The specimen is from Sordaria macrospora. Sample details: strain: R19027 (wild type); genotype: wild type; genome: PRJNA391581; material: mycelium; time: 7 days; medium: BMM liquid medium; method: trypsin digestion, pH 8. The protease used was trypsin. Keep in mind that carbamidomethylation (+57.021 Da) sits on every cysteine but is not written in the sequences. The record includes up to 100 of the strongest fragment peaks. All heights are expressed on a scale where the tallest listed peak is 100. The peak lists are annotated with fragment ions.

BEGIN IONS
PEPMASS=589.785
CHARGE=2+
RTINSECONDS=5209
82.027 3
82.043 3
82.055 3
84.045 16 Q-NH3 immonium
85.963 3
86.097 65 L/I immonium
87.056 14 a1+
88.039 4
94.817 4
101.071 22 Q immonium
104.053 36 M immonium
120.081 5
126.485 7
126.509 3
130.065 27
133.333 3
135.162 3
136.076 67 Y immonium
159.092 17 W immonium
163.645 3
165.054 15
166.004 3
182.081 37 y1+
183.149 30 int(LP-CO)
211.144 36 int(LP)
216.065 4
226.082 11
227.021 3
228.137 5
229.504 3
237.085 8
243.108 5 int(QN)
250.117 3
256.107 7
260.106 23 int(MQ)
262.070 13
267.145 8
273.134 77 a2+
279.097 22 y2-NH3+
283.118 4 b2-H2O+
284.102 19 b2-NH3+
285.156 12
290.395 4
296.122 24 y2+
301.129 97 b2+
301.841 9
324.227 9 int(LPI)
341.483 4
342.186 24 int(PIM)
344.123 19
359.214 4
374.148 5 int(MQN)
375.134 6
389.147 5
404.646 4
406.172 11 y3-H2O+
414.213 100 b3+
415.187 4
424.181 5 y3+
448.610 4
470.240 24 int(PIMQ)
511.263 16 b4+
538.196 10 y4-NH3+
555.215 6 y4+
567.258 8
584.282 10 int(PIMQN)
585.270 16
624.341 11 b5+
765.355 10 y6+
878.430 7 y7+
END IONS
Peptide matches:
  NWLPIMQNY (99%)
Mods: none | Molecular formula: C55H79N13O14S | Theoretical neutral mass: 1177.5590 Da | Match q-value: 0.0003 | Protein: alanine--glyoxylate transaminase (SMACR_02504, A0A8S8ZFM6)